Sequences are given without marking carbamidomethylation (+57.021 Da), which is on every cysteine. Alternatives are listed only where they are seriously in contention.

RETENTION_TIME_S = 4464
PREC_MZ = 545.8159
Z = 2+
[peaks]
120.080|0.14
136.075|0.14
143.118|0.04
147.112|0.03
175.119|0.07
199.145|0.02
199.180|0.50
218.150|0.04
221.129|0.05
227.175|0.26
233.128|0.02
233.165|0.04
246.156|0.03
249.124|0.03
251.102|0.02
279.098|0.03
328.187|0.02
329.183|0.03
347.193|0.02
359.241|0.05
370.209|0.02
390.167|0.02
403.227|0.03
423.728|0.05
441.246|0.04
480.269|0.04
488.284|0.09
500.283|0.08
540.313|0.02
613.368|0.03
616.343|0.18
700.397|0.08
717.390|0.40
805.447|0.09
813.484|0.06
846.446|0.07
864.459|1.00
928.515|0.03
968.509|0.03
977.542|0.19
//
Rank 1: LIFNQKEAK
How sure: near certain
Molecular formula: C50H83N13O14
Calculated mass: 1089.6182 Da
Intensity explained: 73%
Bonds covered: 8 of 8
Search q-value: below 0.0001
From protein: G protein-coupled receptor associated sorting protein 3 (GPRASP3, Q6PI77)
Location: 492-500
Order not shown by the fragments: none
Matched peaks: 147.11 (y(1)), 218.15 (y(2)), 347.19 (y(3)), 717.39 (y(6)), 864.46 (y(7)), 977.54 (y(8)), 227.18 (b(2)), 488.28 (b(4)), 616.34 (b(5)), 329.18 (y(3)-H2O), 846.45 (y(7)-H2O), 423.73 (y(7)-H2O(2+)), 480.27 (y(8)-H2O(2+)), 199.18 (a(2)), 120.08 (immonium F)
Apparently also in the isolation window: YDLSLPVER/2 at m/z 546.29, with 175.12 (y(1)), 279.10 (b(2)), 403.23 (y(3)), 500.28 (y(4)), 613.37 (y(5)), 700.40 (y(6)), 813.48 (y(7)), 928.52 (y(8))

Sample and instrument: The sample comes from Homo sapiens. Sample conditions: material: retinal pigment epithelium, organelle-enriched fraction; clinical group: early AMD (Minnesota Grading System stage 2). Peptides were generated by digestion with trypsin. The experiment used Orbitrap Fusion Lumos as its mass spectrometer.